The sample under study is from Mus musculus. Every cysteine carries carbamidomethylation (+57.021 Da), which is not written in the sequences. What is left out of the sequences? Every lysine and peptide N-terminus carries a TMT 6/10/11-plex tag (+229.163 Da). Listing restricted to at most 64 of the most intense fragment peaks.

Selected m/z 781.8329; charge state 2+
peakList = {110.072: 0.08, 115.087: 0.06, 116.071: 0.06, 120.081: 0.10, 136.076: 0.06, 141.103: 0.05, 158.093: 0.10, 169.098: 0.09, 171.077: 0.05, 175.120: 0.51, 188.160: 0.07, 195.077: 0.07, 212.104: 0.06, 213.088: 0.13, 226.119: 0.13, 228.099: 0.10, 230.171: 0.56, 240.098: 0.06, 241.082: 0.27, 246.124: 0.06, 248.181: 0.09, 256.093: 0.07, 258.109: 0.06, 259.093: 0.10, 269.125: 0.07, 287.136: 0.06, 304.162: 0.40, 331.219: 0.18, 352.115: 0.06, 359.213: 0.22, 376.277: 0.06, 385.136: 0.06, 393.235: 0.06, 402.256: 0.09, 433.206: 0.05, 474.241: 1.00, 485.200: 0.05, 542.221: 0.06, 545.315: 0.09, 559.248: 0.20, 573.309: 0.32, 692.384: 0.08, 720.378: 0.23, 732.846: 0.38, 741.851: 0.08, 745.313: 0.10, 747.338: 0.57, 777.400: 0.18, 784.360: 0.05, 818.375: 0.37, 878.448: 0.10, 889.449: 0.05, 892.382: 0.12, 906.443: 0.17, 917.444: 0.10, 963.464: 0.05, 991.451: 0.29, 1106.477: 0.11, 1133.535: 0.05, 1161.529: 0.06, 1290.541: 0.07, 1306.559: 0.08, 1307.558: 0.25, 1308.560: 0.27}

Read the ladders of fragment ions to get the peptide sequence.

Charge 2+ and m/z 781.8329 put the neutral mass of the precursor at 1561.651 Da.

The y-ion series, read from the C-terminus, with a start of 19.018 (water plus a proton):
y1 175.120: +156.102 = R
y2 304.162: +129.042 = E
y3 433.206: +129.044 = E
Going from the last y ion to the whole peptide (MH+): 1129.45 = a gap, left open

In the b series, reading runs from the N-terminus and begins at a proton (1.007):
b1 359.213: +358.206 = tentatively E, after taking off the terminal +229.16
b2 474.241: +115.028 = D
b3 573.309: +99.068 = V
b4 720.378: +147.069 = F
b5 777.400: +57.022 = G
b6 906.443: +129.043 = E
b7 963.464: +57.021 = G

Given the precursor mass, the b ion at 963.464 and the y ion at 433.206 break bonds that are 167.00 apart: S(+79.97)

Putting the steps together: [358.206 Da]DVFGEGS[Phospho]EER. This is not a full sequence.

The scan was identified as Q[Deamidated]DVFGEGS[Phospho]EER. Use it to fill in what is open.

The gap of 358.206 is [TMT6plex]-Q[Deamidated], calculated 358.206.
Whole peptide: calculated 1561.650 Da, measured 1561.651.

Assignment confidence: confident
Peak annotations: 120.081 imm(F), 158.093 y1-NH3, 175.120 y1, 230.171 whole tag, 241.082 EE-H2O internal, 259.093 EE internal, 287.136 y2-NH3, 304.162 y2, 331.219 a1, 359.213 b1, 433.206 y3, 474.241 b2, 545.315 a3, 559.248 y5-H3PO4, 573.309 b3, 692.384 a4, 720.378 b4, 732.846 p-H3PO4²⁺, 745.313 y7-H3PO4, 777.400 b5, 878.448 a6, 892.382 y8-H3PO4, 906.443 b6, 963.464 b7, 991.451 y9-H3PO4, 1106.477 y10-H3PO4, 1161.529 b9-H3PO4